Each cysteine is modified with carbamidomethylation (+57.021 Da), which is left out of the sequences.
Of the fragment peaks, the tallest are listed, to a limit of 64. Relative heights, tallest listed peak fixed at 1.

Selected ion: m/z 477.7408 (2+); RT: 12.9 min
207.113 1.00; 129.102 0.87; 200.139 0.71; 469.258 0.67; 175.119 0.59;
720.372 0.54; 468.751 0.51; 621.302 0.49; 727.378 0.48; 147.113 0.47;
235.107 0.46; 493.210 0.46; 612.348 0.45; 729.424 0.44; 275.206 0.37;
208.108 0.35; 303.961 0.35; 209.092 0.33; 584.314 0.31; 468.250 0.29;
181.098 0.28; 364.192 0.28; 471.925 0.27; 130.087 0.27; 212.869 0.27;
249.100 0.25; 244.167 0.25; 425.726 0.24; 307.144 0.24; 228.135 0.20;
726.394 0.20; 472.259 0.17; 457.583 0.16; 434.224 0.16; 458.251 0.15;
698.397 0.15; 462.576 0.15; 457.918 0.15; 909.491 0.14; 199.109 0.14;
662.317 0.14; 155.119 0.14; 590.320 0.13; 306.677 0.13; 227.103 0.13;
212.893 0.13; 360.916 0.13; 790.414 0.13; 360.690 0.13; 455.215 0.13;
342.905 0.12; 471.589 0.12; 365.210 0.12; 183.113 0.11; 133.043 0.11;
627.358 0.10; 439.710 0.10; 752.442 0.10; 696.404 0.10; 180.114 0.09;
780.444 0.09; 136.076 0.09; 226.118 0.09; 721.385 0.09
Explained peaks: 207.113 a2, 129.102 y1-H2O, 720.372 y6, 621.302 y5, 147.113 y1, 235.107 b2, 493.210 y4, 130.087 y1-NH3, 307.144 y2, 434.224 y7^2, 360.690 y6^2, 133.043 Imm-C(cam)
Putative IDs:
1. SFVKGECK, probability 0.99
Modifications: only the fixed ones; Elemental formula: C41H67N11O13S; Calculated mass: 953.4641 Da; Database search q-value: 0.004; Protein match: Zinc finger CCCH-type antiviral protein 1-like (ZC3HAV1L, Q96H79); Measured neutral mass: 953.467 Da

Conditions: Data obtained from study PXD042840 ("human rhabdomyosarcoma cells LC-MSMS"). The sample under study is from Homo sapiens. Sample conditions: run type: blank. Enzyme: trypsin. The spectra come from Q Exactive HF, and fragmentation was by HCD.